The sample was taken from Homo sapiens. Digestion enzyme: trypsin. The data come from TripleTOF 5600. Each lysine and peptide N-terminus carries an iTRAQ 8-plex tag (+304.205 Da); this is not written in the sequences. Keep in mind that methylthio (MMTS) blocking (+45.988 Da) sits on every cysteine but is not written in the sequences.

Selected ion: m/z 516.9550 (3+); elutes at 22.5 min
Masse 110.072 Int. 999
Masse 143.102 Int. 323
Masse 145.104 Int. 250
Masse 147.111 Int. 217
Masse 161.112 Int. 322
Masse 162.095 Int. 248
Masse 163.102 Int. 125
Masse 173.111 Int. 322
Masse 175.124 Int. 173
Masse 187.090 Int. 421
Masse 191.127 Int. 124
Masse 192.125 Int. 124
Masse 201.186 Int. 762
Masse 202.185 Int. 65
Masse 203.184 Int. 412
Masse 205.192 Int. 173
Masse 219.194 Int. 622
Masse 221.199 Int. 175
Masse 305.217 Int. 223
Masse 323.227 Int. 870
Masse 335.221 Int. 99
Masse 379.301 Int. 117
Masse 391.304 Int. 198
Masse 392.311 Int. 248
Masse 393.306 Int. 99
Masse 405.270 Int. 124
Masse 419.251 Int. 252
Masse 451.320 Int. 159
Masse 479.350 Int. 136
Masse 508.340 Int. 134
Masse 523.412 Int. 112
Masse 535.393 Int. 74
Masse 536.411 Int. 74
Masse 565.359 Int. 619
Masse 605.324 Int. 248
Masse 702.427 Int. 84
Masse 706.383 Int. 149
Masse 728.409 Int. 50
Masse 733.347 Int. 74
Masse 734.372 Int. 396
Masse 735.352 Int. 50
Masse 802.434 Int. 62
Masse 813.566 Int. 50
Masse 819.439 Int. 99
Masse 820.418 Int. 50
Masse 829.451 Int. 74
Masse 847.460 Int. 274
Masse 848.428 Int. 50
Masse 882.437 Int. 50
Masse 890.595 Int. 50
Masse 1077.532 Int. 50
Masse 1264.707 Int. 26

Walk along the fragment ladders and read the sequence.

Charge 3+ and m/z 516.9550 put the neutral mass of the precursor at 1547.843 Da.

y ions read from the C-terminal end; the starting point is water plus a proton (19.018):
y1 451.320: +432.302 = K(+304.21)
y2 508.340: +57.020 = G
y3 565.359: +57.019 = G
y4 702.427: +137.068 = H
Mass difference, last y ion to MH+: 846.42 = an unresolved gap

b ladder (N-terminus first), start = proton (1.007):
b1 419.251: +418.244 = N with the terminal +304.21
b? 605.324: +186.073 = a gap that may be W, or A + D, or E + G (this step gives no order)
b? 734.372: +129.048 = E
b? 847.460: +113.088 = L/I

Sequence with mass gaps: N[186.073 Da]ELHGGK. Mass does not tell L from I, so L stands for either.

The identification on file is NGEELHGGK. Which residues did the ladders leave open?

186.073 Da is GE, whose residues add up to 186.064.
Peptide mass: 1547.852 Da (calculated).

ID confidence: almost certain, 99%
Labelled peaks:
451.320	y1
508.340	y2
565.359	y3
702.427	y4
419.251	b1
605.324	b3
734.372	b4
847.460	b5
829.451	b5-H2O
110.072	imm(H)
305.217	whole tag